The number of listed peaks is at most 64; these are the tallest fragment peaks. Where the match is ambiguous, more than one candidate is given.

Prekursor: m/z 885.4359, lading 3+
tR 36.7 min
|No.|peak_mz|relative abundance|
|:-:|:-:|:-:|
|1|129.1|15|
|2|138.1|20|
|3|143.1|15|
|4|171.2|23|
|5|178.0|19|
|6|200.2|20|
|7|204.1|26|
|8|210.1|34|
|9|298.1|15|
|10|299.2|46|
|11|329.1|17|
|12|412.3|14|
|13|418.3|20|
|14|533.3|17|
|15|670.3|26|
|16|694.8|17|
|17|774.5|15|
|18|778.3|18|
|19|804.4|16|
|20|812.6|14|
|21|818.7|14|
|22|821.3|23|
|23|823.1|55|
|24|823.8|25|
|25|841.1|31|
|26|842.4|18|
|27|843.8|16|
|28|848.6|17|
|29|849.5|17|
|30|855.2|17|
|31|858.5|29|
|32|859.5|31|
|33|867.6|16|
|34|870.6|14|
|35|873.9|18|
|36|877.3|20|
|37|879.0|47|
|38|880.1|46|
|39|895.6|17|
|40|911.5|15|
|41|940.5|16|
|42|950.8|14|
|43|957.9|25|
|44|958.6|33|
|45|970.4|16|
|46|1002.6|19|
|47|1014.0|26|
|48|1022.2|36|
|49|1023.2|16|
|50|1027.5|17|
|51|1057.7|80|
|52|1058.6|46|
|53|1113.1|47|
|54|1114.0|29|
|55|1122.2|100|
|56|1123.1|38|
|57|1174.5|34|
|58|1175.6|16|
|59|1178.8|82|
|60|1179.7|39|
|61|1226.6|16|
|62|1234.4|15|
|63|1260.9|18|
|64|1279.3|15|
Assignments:
| m/z | ion |
|---|---|
| 204.1 | y2 +GK |
| 418.3 | y4 +IT |
| 533.3 | y5 +D |
| 670.3 | y6 +H |
| 911.5 | y8 +QI |
| 1226.6 | y11 +DTV |
| 957.9 | y17++ |
| 1022.2 | y18++ +Q |
| 1057.7 | y19++ +A |
| 1122.2 | y20++ +E |
| 1178.8 | y21++ +L |
| 171.2 | b2 +VA |
| 299.2 | b3 +Q |
| 412.3 | b4 +L |
| 823.1 | b15++ |
| 129.1 | y1-H2O |
| 143.1 | a2 |
Match: VAQLEAQCQEPCKDTVQIHDITGK
Estimated confidence: very high, 99%
Mods: none
Elemental formula: C111H184N32O39S2
Precursor mass error: +0.7 ppm
Share of listed intensity explained: 36%
Residues the ladder does not order: V1-A2, C8-K13, D14-T15, Q17-I18, I21-T22, G23-K24

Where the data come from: Species of origin: Homo sapiens. Sample conditions: material: cerebrospinal fluid. The proteins had been digested by trypsin. Acquired on Orbitrap Fusion Lumos with HCD. Fragment masses are of low resolution, good to about 0.5 m/z.